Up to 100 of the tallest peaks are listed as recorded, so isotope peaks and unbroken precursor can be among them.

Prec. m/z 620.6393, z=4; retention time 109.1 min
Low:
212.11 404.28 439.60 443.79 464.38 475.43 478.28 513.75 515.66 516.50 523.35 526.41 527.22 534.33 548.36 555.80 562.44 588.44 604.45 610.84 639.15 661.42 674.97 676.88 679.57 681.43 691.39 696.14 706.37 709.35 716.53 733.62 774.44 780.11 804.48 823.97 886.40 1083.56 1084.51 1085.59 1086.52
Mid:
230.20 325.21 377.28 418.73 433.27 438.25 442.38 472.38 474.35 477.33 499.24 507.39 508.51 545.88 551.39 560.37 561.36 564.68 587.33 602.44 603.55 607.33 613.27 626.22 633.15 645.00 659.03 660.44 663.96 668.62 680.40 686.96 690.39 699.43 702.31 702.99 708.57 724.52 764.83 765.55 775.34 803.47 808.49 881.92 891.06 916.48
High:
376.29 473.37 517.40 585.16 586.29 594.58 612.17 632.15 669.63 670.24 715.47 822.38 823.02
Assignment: [+229.1629]-GVPSK[+229.1629]FELVIDHLIPK[+229.1629]
Conf.: confident
Not ruled out: n/a
PTMs: a TMT 6/10/11-plex tag on the N-terminus, a TMT 6/10/11-plex tag on K5 and a TMT 6/10/11-plex tag on K16; Chemical formula: C109[13C]12H198N23[15N]3O28; Error: +4.0 ppm; Intensity explained: 39%; Bond coverage: 9 of 15; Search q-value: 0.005; From protein: HEAT repeat-containing protein 1 (Heatr1, G3X9B1); Position in protein: 947-962; Observed mass: 2478.528 Da; Order not shown by the fragments: G1-E7
Annotation: y1 at 376.29, y2 at 473.37, y4 at 699.43, b7(2+) at 602.44, b8(2+) at 659.03, b9(2+) at 708.57, b10(2+) at 764.83, b11(2+) at 822.38, b12(2+) at 891.06, b12(3+) at 594.58, b13(3+) at 632.15, b15(3+) at 702.31, y1 isotope at 377.28, y2 isotope at 474.35

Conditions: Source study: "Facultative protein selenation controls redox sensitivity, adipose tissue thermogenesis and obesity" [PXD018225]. Origin (species): Mus musculus. Proteins were proteolysed with trypsin. Recorded with CID fragmentation (instrument: LTQ Orbitrap Velos). MS2 resolution: low (0.5 m/z tolerance).